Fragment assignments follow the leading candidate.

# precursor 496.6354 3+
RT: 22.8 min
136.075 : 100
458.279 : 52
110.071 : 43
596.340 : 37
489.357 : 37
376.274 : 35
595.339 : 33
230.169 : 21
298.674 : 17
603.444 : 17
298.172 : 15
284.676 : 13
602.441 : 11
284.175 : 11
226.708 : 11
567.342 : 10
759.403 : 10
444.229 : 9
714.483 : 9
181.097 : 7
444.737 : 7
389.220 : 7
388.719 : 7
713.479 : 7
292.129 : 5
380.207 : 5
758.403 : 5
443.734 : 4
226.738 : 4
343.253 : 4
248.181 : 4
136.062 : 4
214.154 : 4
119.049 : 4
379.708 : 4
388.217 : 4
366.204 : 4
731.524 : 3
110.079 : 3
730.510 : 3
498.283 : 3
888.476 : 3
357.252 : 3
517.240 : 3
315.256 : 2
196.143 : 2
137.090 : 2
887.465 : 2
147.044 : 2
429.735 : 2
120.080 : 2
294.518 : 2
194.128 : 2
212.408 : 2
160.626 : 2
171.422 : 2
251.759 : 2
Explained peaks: 110.071 imm(H), 136.075 imm(Y), 230.169 tag ion, 292.129 internal YQ, 298.172 b3²⁺, 315.256 a1, 343.253 b1, 376.274 y1, 379.708 b4²⁺, 443.734 b5²⁺, 458.279 b2, 489.357 y2, 567.342 a3, 595.339 b3, 602.441 y3, 713.479 y4-NH3, 758.403 b4
Potential peptides:
1) [TMT6plex]-LDHYQILK[TMT6plex] (near certain, 99%)
Molecular formula: C64[13C]8H116N14[15N]2O17
Precursor mass error: -4.7 ppm
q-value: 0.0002
Neutral mass: 1486.884 Da

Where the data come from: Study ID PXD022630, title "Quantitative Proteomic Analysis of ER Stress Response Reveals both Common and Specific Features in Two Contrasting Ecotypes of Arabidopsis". Species: Arabidopsis thaliana. Sample conditions: material: whole seedlings. Protein digestion was performed with trypsin. Fragmentation was carried out by HCD, with Q Exactive as the instrument.